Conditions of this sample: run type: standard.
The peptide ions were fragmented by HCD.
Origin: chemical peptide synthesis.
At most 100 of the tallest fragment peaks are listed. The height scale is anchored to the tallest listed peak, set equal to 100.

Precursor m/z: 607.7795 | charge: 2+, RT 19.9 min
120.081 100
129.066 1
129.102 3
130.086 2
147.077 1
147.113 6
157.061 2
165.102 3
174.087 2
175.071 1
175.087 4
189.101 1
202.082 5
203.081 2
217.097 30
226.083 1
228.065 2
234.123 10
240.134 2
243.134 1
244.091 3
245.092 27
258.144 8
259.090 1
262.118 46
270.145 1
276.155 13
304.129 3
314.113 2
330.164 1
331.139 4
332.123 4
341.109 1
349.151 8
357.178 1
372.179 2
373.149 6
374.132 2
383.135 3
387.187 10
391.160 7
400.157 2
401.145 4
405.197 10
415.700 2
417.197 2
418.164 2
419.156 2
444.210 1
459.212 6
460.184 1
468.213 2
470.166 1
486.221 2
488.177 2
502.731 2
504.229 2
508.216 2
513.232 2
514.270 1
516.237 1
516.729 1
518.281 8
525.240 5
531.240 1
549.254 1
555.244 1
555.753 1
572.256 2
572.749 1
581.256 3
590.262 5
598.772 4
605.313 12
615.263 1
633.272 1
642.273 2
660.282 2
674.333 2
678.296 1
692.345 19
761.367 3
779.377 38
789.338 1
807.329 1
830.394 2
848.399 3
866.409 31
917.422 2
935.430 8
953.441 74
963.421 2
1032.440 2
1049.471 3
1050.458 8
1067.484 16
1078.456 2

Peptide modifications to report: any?
No, none to report.

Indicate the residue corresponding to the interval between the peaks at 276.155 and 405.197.
It works out to 129.042, which fits glutamate (E) (residue mass 129.043).

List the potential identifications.
  FNSSSSSLEEK (confidence 0.99)

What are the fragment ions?
- y1+, 147.113
- y2+, 276.155
- y3+, 405.197
- y4+, 518.281
- y5+, 605.313
- y6+, 692.345
- y7+, 779.377
- y8+, 866.409
- y9+, 953.441
- y10+, 1067.484
- b2+, 262.118
- b3+, 349.151
- y1-H2O+, 129.102
- y1-NH3+, 130.086
- y2-H2O+, 258.144
- y3-H2O+, 387.187
- y6-H2O+, 674.333
- y7-H2O+, 761.367
- y8-H2O+, 848.399
- y9-H2O+, 935.430
- y10-H2O+, 1049.471
- y10-H2O++, 525.240
- b2-NH3+, 245.092
- b3-H2O+, 331.139
- b3-NH3+, 332.123
- b4-NH3+, 419.156
- a2+, 234.123
- precursor-H2O++, 598.772
- int. SS-CO, 147.077
- int. SS-H2O, 157.061
- int. NS-CO, 174.087
- int. SS, 175.071
- int. NS, 202.082
- int. LE, 243.134
- int. EE, 259.090
- int. SLE, 330.164
- int. LEE, 372.179
- int. SSLE, 417.197
- imm(F), 120.081

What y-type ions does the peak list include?
y1, y2, y3, y4, y5, y6, y7, y8, y9 and y10.

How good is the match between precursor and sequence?
Calculated m/z: 607.7804; error: -1.5 ppm.

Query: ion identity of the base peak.
m/z 120.081 corresponds to imm(F), i.e. the immonium ion of phenylalanine.

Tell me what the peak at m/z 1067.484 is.
What appears at m/z 1067.484 is y10+, namely the last 10 residues (NSSSSSLEEK), charge 1+.